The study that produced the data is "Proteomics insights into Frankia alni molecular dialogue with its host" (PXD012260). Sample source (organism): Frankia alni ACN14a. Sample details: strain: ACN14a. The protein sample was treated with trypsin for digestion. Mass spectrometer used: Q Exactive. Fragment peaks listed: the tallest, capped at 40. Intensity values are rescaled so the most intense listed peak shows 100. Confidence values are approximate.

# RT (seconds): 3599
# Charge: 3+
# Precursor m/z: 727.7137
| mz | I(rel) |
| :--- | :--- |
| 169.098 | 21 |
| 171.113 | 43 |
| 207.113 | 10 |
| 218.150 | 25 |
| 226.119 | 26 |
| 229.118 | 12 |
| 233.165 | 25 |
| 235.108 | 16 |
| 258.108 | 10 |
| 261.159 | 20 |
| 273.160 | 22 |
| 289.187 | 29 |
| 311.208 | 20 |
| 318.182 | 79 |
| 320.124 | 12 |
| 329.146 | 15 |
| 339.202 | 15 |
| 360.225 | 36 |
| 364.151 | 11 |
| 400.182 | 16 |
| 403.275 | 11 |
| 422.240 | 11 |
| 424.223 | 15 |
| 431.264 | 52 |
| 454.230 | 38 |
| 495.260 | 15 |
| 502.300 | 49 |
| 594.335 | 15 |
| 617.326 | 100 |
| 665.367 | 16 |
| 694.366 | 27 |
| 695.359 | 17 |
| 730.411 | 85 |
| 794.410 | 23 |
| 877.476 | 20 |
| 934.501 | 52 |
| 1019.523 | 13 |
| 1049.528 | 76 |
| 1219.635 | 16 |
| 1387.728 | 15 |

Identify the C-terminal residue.
Lysine, i.e. K.

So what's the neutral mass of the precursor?
Neutral mass: 2180.119 Da; formula: (m/z − 1.00728) × 3.

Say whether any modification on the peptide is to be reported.
No reportable modification.

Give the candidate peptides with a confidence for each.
{"AVFLYAEPAGIDGFLDAAAAAK": "99%"}

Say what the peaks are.
218.150 is y2; 289.187 is y3; 360.225 is y4; 502.300 is y6; 617.326 is y7; 730.411 is y8; 877.476 is y9; 934.501 is y10; 1049.528 is y11; 1219.635 is y13; 1387.728 is y15; 694.366 is y15^2; 171.113 is b2; 318.182 is b3; 431.264 is b4; 594.335 is b5; 665.367 is b6; 794.410 is b7; 1019.523 is b10; 169.098 is int PA; 207.113 is int YA-CO; 226.119 is int PAG; 229.118 is int ID; 233.165 is int FL-CO; 235.108 is int YA; 258.108 is int DAA; 261.159 is int FL; 320.124 is int DGF; 329.146 is int DAAA; 339.202 is int PAGI; 364.151 is int YAE; 424.223 is int FLY; 454.230 is int PAGID; 495.260 is int FLYA

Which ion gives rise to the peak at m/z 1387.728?
At m/z 1387.728 the ion is y15, which denotes the last 15 residues (PAGIDGFLDAAAAAK), charge 1+.